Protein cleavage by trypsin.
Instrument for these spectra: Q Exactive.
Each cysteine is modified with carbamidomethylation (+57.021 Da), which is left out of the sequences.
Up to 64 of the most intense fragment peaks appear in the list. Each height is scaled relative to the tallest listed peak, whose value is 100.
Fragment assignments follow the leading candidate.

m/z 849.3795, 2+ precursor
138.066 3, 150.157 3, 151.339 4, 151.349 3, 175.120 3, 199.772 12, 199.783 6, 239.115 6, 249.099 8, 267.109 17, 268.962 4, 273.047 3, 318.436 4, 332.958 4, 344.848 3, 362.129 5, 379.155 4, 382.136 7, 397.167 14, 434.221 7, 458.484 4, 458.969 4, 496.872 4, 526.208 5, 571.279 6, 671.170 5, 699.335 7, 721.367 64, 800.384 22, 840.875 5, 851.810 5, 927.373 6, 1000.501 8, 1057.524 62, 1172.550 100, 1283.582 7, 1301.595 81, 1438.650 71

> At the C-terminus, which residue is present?
R, arginine.

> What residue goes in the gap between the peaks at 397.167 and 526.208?
The gap is 129.041, which matches glutamate (E), residue mass 129.043.

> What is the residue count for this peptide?
Residues: 14.

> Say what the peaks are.
  175.120 y1 +R
  434.221 y3 +CV
  571.279 y4 +H
  699.335 y5 +Q
  800.384 y6 +T
  1000.501 y8 +SI
  1057.524 y9 +G
  1172.550 y10 +D
  1301.595 y11 +E
  1438.650 y12 +H
  397.167 b3 +MQH
  526.208 b4 +E
  1283.582 y11-H2O
  379.155 b3-H2O
  840.875 precursor-NH3 2+
  239.115 internal HE-CO
  249.099 internal HE-H2O
  267.109 internal HE
  382.136 internal HED

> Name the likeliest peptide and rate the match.
MQHEDGSITQHCVR (prob. 99%)

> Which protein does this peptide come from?
Cell division protein DedD (FUT82_00650, A0A0B7GUI1, Treponema phagedenis), residues 70 to 83.

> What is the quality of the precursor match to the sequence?
The m/z should be 849.3778 in theory, so the error is +2.0 ppm.

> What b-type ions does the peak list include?
b3 and b4.

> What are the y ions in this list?
y1, y3, y4, y5, y6, y8, y9, y10, y11 and y12.